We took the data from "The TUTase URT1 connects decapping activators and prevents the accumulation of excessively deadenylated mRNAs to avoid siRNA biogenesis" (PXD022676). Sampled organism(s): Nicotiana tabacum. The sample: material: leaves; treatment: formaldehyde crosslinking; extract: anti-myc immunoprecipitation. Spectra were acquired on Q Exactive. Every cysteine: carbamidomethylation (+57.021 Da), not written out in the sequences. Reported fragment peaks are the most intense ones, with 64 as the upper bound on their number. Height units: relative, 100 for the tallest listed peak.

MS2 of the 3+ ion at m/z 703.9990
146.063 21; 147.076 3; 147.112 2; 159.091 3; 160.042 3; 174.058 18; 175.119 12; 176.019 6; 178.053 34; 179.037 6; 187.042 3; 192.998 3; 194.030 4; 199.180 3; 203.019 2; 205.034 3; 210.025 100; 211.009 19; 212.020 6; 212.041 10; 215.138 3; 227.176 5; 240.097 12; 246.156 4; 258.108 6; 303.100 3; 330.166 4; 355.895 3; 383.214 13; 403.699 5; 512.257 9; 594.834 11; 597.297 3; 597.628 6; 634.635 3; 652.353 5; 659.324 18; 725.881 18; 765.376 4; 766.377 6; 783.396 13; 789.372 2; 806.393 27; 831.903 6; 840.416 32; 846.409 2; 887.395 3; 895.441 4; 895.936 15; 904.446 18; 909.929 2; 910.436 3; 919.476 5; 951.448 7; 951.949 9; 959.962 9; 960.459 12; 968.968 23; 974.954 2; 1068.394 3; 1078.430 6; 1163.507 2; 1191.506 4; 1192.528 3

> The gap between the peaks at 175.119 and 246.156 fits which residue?
Observed 71.037, residue mass 71.037, matched to alanine (A).

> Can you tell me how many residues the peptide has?
16 residues.

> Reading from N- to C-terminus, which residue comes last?
R, arginine.

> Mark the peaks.
y1 +R at 175.119, y2 +A at 246.156, y3 +H at 383.214, y4 +E at 512.257, y5 +F at 659.324, y5^2 at 330.166, y6 +F at 806.393, y6^2 at 403.699, y7 +L at 919.476, y9^2 +RL at 594.834, y10^2 +D at 652.353, y11^2 +F at 725.881, y12^2 +D at 783.396, y13^2 +N at 840.416, y14^2 +Q at 904.446, y15^2 +E at 968.968, b1 +(+42.01)-M at 174.058, b2 +E at 303.100, b8 at 1078.430, b9 +L at 1191.506, y6-17 at 789.372, y13-17^2 at 831.903, y14-18^2 at 895.441, y14-17^2 at 895.936, y15-17^2 at 960.459, a1 at 146.063, a9 at 1163.507, internal-LL-28 at 199.180, internal-LL at 227.176, internal-EQ-18 at 240.097, internal-EQ at 258.108, b9 M+1 at 1192.528

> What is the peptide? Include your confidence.
(+42.01)-MEQNDFDRLLFFEHAR (confidence 0.99)

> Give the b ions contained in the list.
b1, b2, b8 and b9.

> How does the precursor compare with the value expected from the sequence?
Calculated m/z 703.9985 implies an error of +0.6 ppm.